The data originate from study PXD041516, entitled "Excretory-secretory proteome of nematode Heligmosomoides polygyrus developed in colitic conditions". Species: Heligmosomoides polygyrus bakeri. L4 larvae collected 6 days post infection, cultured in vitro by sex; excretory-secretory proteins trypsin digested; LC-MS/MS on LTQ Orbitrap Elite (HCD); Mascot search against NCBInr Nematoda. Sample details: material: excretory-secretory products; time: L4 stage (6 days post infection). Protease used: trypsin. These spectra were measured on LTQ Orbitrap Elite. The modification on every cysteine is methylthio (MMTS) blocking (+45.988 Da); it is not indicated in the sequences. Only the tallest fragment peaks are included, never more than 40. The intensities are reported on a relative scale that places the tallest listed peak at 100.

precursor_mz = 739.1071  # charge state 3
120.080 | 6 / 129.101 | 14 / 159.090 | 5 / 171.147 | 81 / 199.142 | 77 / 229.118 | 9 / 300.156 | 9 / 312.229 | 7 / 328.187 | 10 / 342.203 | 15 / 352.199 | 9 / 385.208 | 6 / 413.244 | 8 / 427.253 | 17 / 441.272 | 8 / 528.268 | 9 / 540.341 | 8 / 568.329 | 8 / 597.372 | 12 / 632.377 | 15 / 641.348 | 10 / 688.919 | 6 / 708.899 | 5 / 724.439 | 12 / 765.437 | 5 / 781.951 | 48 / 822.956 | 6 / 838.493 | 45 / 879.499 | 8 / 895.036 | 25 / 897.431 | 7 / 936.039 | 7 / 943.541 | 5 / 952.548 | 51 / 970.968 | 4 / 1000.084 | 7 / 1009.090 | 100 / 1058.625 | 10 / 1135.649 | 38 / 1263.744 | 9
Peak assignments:
- y5, 597.372
- y7²⁺ +ID, 413.244
- y10 +PNV, 1135.649
- y10²⁺, 568.329
- y11 +K, 1263.744
- y11²⁺, 632.377
- y12²⁺ +I, 688.919
- y13²⁺ +A, 724.439
- y14²⁺ +D, 781.951
- y15²⁺ +I, 838.493
- y16²⁺ +L, 895.036
- y17²⁺ +D, 952.548
- y18²⁺ +L, 1009.090
- y19²⁺ +V, 1058.625
- b2 +VV, 199.142
- b3 +L, 312.229
- b4 +D, 427.253
- b5 +L, 540.341
- y17-H2O²⁺, 943.541
- y18-H2O²⁺, 1000.084
- internal LD, 229.118
- internal IDA, 300.156
- internal VLD, 328.187
- internal LDL, 342.203
- internal VLDL, 441.272
Putative peptide: VVLDLIDAIKPNVIDHSLIK
Estimated probability: 99%
PTMs: none
Formula: C102H175N25O29
Calculated mass: 2214.2988 Da
Error: +0.3 ppm
Share of listed intensity explained: 75%
Taxon: Heligmosomoides polygyrus
Residues whose order the peaks leave open: P11-V13, I14-D15, H16-K20